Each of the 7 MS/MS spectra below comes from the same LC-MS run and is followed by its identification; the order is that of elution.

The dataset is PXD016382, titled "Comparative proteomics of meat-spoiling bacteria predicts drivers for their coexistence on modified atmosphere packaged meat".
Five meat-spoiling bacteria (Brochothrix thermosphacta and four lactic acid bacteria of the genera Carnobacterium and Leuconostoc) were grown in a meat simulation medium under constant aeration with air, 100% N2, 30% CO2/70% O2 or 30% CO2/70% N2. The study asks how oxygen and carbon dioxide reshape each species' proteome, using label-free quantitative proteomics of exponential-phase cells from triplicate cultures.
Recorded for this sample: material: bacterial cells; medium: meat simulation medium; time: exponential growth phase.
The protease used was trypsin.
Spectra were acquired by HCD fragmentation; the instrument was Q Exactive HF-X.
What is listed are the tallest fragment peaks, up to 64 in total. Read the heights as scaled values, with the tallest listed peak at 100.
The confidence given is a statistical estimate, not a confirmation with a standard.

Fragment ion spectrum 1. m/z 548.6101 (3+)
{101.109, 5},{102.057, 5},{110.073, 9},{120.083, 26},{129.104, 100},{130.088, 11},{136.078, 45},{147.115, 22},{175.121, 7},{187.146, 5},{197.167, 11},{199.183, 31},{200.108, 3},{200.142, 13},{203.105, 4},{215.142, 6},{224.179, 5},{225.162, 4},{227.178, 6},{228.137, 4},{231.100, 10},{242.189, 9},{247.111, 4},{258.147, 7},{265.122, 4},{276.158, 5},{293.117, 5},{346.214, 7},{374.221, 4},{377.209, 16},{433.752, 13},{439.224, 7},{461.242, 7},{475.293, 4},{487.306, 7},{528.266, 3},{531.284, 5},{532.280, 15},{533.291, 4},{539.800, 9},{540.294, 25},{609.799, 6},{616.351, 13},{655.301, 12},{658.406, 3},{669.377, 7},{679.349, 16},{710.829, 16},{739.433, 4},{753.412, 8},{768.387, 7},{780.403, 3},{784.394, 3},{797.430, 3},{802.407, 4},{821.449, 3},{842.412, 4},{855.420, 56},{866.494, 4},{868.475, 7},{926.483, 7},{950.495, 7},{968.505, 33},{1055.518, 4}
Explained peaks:
147.12	y1
346.21	y3
461.24	y4
532.28	y5
679.35	y6
842.41	y7
215.14	b2
802.41	b7
129.10	y1-H2O
130.09	y1-NH3
258.15	y2-NH3
784.39	b7-H2O
187.15	a2
101.11	immonium K
102.06	immonium E
120.08	immonium F
136.08	immonium Y
Peptide call: ITNKDETYFADAQK, very high
Share of listed intensity explained: 40% | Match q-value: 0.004 | Neutral mass: 1642.808 Da | Order taken from the database: I1-T2, N3-T7, A12-Q13
Likely co-fragmented peptide: KLSISEYEK/2 at m/z 548.81, with b2 242.19, y2 276.16, y3 439.22, y5 655.30, y6 768.39, b7 821.45, y7 855.42, b8 950.50, y8 968.51

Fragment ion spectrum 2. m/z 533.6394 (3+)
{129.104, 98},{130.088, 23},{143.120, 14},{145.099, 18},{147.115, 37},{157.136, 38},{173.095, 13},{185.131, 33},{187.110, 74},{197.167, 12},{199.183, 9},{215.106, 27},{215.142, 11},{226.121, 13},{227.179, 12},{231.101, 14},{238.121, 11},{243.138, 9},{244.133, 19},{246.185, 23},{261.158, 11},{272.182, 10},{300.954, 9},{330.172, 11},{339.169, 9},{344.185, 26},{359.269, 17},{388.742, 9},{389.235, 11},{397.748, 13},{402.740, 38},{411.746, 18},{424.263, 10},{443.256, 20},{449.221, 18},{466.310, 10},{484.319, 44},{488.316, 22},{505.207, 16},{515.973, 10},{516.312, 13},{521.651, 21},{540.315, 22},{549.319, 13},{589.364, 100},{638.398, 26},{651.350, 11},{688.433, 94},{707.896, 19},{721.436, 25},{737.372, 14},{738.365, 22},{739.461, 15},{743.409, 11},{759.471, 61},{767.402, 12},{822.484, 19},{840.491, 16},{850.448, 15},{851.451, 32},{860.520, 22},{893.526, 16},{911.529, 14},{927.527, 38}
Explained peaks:
147.12	y1
261.16	y2
927.53	y8
651.35	y11++
707.90	y12++
743.41	y13++
185.13	b2
129.10	y1-H2O
130.09	y1-NH3
244.13	y2-NH3
157.14	a2
Peptide call: IALMDKPVIDEINK, high
Share of listed intensity explained: 23% | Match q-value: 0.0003 | Protein's organism: Carnobacterium divergens | Neutral mass: 1597.896 Da | Order taken from the database: M4-K6, P7-I12
Likely co-fragmented peptide: KLLEPGTTAVTELVK/3 at m/z 533.66, with y2 246.19, y3 359.27, b4 484.32, y4 488.32, y5 589.36, b6 638.40, y6 688.43, y7 759.47, b8 840.49, y8 860.52, b9 911.53

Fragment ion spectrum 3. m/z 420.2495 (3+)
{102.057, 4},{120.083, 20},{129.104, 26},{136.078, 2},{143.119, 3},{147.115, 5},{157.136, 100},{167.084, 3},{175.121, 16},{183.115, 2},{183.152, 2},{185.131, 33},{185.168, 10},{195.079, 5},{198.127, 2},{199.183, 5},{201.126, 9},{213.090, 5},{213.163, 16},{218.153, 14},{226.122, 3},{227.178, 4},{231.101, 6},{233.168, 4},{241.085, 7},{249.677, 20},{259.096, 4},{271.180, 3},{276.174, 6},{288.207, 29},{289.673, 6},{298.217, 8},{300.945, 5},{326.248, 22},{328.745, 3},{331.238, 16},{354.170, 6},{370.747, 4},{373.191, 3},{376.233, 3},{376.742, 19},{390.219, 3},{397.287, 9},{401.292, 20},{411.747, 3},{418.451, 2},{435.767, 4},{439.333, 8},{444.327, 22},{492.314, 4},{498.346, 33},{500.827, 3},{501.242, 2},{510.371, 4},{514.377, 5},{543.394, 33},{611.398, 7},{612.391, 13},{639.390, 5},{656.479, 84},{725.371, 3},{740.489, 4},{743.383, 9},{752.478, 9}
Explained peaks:
175.12	y1
288.21	y2
401.29	y3
498.35	y4
249.68	y4++
612.39	y5
740.49	y6
370.75	y6++
500.83	y8++
259.10	b2
271.18	y2-NH3
435.77	y7-NH3++
492.31	y8-NH3++
241.09	b2-H2O
354.17	b3-H2O
501.24	b4-H2O
743.38	b6-H2O
102.06	a1
231.10	a2
390.22	internal-FKN
120.08	immonium F
Peptide call: EELFKNPLLR, very high
Share of listed intensity explained: 29% | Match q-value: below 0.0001 | Neutral mass: 1257.727 Da | Order taken from the database: L3-F4
Likely co-fragmented peptide: AIIVIIAK/2 at m/z 420.81, with y1 147.12, b2 185.13, y2 218.15, b3 298.22, y3 331.24, b4 397.29, y4 444.33, b5 510.37, y5 543.39, y6 656.48

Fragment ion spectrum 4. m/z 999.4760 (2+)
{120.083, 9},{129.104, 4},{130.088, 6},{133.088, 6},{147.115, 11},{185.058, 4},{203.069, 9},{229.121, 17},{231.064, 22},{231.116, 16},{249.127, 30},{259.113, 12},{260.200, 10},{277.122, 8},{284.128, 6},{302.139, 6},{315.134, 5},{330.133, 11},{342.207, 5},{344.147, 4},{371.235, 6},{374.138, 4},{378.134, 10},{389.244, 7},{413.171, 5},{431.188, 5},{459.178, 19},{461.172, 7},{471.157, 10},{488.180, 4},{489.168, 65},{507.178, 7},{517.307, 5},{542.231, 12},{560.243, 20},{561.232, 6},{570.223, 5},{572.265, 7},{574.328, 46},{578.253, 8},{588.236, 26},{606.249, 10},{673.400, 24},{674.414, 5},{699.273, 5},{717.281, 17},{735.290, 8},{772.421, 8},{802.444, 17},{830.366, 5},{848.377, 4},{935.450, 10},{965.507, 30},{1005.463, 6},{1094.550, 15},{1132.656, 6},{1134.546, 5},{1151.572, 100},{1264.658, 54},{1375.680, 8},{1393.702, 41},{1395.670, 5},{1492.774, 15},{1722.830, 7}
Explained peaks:
147.12	y1
260.20	y2
389.24	y3
517.31	y4
574.33	y5
673.40	y6
802.44	y7
965.51	y8
1094.55	y9
1151.57	y10
1264.66	y11
1393.70	y12
1492.77	y13
277.12	b2
129.10	y1-H2O
130.09	y1-NH3
371.24	y3-H2O
1134.55	y10-NH3
259.11	b2-H2O
374.14	b3-NH3
488.18	b4-H2O
489.17	b4-NH3
588.24	b5-NH3
717.28	b6-NH3
830.37	b7-NH3
249.13	a2
229.12	internal-VE
315.13	internal-GQE
342.21	internal-VEL
344.15	internal-DVE
120.08	immonium F
Peptide call: EFNDVELGEYEVGQEIK, high
Share of listed intensity explained: 68% | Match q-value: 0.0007 | Protein's organism: Carnobacterium divergens | Neutral mass: 1996.937 Da | Order taken from the database: E1-F2, N3-D4

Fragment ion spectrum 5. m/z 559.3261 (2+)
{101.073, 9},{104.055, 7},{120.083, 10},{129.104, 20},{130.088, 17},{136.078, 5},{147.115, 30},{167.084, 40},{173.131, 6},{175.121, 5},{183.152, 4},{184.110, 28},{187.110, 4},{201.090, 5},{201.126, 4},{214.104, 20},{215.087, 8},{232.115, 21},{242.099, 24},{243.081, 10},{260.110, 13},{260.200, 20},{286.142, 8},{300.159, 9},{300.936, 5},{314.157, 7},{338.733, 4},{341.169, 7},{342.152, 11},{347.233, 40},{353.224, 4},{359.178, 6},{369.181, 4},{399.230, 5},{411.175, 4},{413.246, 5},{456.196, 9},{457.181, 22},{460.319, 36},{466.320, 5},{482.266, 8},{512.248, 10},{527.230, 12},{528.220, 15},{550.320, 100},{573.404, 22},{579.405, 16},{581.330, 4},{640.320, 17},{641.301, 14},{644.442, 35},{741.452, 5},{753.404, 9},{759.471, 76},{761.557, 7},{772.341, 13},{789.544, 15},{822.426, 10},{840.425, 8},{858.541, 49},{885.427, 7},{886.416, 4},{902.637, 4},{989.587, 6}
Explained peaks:
147.12	y1
260.20	y2
347.23	y3
460.32	y4
573.40	y5
644.44	y6
759.47	y7
858.54	y8
989.59	y9
260.11	b2
359.18	b3
129.10	y1-H2O
130.09	y1-NH3
242.10	b2-H2O
243.08	b2-NH3
341.17	b3-H2O
342.15	b3-NH3
456.20	b4-H2O
457.18	b4-NH3
527.23	b5-H2O
528.22	b5-NH3
640.32	b6-H2O
641.30	b6-NH3
753.40	b7-H2O
101.07	a1
232.12	a2
550.32	prec-H2O++
173.13	internal-LS-CO
201.13	internal-LS
286.14	internal-VDA
300.16	internal-DAI
399.23	internal-VDAI
413.25	internal-DAIL
104.06	immonium M
Peptide call: QMVDAILSLK, very high
Share of listed intensity explained: 72% | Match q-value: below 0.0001 | Neutral mass: 1116.638 Da | Order taken from the database: none
Likely co-fragmented peptide: RPVILPIIMESSYR/3 at m/z 558.66, with y1 175.12, b4 466.32, b5 579.41, y6 772.34, b7 789.54, y7 885.43

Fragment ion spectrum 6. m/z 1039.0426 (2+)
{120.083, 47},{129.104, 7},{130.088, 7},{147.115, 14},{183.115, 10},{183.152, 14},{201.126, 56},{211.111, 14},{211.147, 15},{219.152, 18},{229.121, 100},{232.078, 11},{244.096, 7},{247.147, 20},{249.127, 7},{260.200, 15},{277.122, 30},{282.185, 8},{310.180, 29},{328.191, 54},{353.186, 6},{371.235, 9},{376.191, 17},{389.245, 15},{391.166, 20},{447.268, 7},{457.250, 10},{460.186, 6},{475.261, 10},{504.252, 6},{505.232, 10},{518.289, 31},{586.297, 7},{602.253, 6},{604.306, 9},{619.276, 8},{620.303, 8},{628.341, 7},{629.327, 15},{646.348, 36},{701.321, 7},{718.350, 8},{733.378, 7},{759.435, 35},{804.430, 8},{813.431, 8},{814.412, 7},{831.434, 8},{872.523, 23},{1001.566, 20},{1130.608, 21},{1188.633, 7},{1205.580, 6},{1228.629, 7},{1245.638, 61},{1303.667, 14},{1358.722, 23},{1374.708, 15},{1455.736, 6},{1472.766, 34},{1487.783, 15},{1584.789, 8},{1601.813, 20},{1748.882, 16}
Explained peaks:
147.12	y1
260.20	y2
389.25	y3
518.29	y4
646.35	y5
759.44	y6
872.52	y7
1001.57	y8
1130.61	y9
1245.64	y10
1358.72	y11
1472.77	y12
1601.81	y13
1748.88	y14
229.12	b2
328.19	b3
475.26	b4
604.31	b5
718.35	b6
831.43	b7
129.10	y1-H2O
130.09	y1-NH3
371.24	y3-H2O
628.34	y5-H2O
629.33	y5-NH3
1455.74	y12-NH3
1584.79	y13-NH3
211.11	b2-H2O
310.18	b3-H2O
457.25	b4-H2O
586.30	b5-H2O
701.32	b6-NH3
813.43	b7-H2O
814.41	b7-NH3
201.13	a2
447.27	a4
219.15	internal-VF-CO
244.10	internal-EN
247.15	internal-VF
249.13	internal-FE-CO
277.12	internal-FE
376.19	internal-VFE
391.17	internal-FEN
504.25	internal-FENL
120.08	immonium F
Peptide call: EVVFENLDEELLQEELK selected as M+1, high
Share of listed intensity explained: 84% | Neutral mass: 2076.071 Da (M+1 peak) | Order taken from the database: E1-V2

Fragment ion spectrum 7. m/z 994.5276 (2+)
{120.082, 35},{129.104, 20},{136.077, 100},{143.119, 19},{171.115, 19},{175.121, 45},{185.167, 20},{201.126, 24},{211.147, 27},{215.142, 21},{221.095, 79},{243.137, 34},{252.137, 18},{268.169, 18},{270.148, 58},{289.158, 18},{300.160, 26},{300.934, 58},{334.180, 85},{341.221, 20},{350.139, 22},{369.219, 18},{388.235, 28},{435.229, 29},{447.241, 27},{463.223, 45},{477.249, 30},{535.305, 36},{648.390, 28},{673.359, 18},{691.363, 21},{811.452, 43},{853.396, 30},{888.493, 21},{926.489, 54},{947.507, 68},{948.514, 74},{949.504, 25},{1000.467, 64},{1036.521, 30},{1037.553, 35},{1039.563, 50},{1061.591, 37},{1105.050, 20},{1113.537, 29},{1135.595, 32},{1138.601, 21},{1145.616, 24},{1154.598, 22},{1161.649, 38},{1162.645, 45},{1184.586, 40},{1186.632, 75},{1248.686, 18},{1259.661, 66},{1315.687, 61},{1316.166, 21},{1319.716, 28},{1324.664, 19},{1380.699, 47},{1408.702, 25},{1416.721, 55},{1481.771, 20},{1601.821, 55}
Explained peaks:
175.12	y1
388.24	y3
535.31	y4
648.39	y5
811.45	y6
926.49	y7
1039.56	y8
1186.63	y9
1315.69	y10
1416.72	y11
1601.82	y13
201.13	b2
673.36	b7
270.15	b3-H2O
369.22	b4-H2O
120.08	immonium F
136.08	immonium Y
Peptide call: ISSVGQTEFLDYLFNVR, very high
Share of listed intensity explained: 33% | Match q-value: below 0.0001 | Protein's organism: Carnobacterium divergens | Neutral mass: 1987.041 Da | Order taken from the database: I1-S2, S3-V4, G5-Q6, N15-V16